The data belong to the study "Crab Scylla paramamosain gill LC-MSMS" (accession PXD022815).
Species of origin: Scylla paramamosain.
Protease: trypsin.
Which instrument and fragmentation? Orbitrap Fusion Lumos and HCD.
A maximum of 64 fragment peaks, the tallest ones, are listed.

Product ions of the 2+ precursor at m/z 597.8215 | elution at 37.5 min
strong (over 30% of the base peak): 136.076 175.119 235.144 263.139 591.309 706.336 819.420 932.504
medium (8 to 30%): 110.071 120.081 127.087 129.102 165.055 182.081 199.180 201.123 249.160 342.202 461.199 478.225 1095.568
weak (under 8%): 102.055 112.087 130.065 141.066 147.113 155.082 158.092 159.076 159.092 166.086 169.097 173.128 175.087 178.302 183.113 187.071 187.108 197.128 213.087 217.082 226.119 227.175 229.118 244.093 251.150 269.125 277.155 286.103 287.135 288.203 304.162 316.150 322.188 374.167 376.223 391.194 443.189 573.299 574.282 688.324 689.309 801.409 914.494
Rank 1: VYIIDISSER
ID confidence: 99%
Competing matches: none in contention
Modifications: none
Calculated monoisotopic mass: 1193.6292 Da
Precursor error: -0.6 ppm
Bond coverage: 9 of 9
From protein: Methanethiol oxidase (O3P69_017944, A0AAW0TJJ4)
Position in protein: 102-111
Observed mass: 1193.628 Da
Residues whose order the peaks leave open: none
Fragment matches: 102.06 [imm E]; 112.09 [imm R-NH3]; 136.08 [imm Y]; 158.09 [y1-NH3]; 173.13 [int. IS-CO]; 175.12 [y1]; 183.11 [int. IS-H2O]; 199.18 [int. II-CO]; 201.12 [int. IS]; 217.08 [int. SE]; 227.18 [int. II]; 229.12 [int. ID]; 235.14 [a2]; 249.16 [int. YI-CO]; 263.14 [b2]; 277.16 [int. YI]; 287.14 [y2-NH3]; 304.16 [y2]; 316.15 [int. DIS]; 342.20 [int. IID]; 374.17 [y3-NH3]; 376.22 [b3]; 391.19 [y3]; 461.20 [y4-NH3]; 478.23 [y4]; 573.30 [y5-H2O]; 574.28 [y5-NH3]; 591.31 [y5]; 688.32 [y6-H2O]; 689.31 [y6-NH3]; 706.34 [y6]; 801.41 [y7-H2O]; 819.42 [y7]; 914.49 [y8-H2O]; 932.50 [y8]; 1095.57 [y9]